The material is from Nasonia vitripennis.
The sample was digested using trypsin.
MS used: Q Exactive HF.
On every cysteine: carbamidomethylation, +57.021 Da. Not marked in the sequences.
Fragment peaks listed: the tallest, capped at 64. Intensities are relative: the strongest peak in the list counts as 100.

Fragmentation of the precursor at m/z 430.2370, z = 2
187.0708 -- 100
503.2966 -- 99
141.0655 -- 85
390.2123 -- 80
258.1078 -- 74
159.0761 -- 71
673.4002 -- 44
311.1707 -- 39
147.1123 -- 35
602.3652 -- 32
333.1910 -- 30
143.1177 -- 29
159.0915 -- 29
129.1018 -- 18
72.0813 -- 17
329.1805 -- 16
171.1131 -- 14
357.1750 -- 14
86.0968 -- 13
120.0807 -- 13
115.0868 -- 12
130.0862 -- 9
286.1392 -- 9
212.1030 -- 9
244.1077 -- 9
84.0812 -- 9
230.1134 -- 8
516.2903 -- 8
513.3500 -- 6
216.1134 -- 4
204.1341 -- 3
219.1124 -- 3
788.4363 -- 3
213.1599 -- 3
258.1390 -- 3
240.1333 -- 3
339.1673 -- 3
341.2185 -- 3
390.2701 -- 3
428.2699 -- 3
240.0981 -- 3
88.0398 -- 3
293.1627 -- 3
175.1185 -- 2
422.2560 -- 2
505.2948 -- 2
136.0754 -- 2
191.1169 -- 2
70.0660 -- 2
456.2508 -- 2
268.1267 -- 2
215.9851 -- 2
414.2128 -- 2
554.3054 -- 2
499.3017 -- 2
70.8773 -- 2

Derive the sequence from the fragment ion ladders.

Precursor: m/z 430.2370; charge: 2+; neutral mass: 858.459 Da.

Start at 19.018 (water plus a proton) and follow the y series from the C-terminus:
y1 147.1123: +128.0945 = K
y2 333.1910: +186.0787 = W
y3 390.2123: +57.0213 = G
y4 503.2966: +113.0843 = L/I
y5 602.3652: +99.0686 = V
y6 673.4002: +71.0350 = A
Remaining mass between the last y ion and MH+: 186.07 = a gap (could be W, or A + D, or E + G, in either order)

The b series is read from the N-terminus and starts from a proton (1.007):
b 187.0708: +186.0635 = a gap (could be W, or A + D, or E + G, in either order)
b 258.1078: +71.0370 = A
b 357.1750: +99.0672 = V

Combined: [186.0635 Da]AVLGWK. These steps give only the mass of each gap. I and L are not distinguished.

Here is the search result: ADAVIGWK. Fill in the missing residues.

The gap of 186.0635 is AD, calculated 186.064.
The whole peptide comes to 858.460 Da, against 858.459 measured.

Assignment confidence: 0.99
Peak labels: 147.11 (y1); 333.19 (y2); 390.21 (y3); 503.30 (y4); 602.37 (y5); 673.40 (y6); 187.07 (b2); 258.11 (b3); 357.18 (b4); 129.10 (y1-H2O); 130.09 (y1-NH3); 240.10 (b3-H2O); 339.17 (b4-H2O); 159.08 (a2); 230.11 (a3); 329.18 (a4); 143.12 (int(AV-CO)); 171.11 (int(AV)); 213.16 (int(VI)); 216.11 (int(GW-CO)); 244.11 (int(GW)); 286.14 (int(DAV)); 341.22 (int(AVIG)); 72.08 (immonium V); 84.08 (immonium K-NH3); 86.10 (immonium L/I); 88.04 (immonium D); 159.09 (immonium W)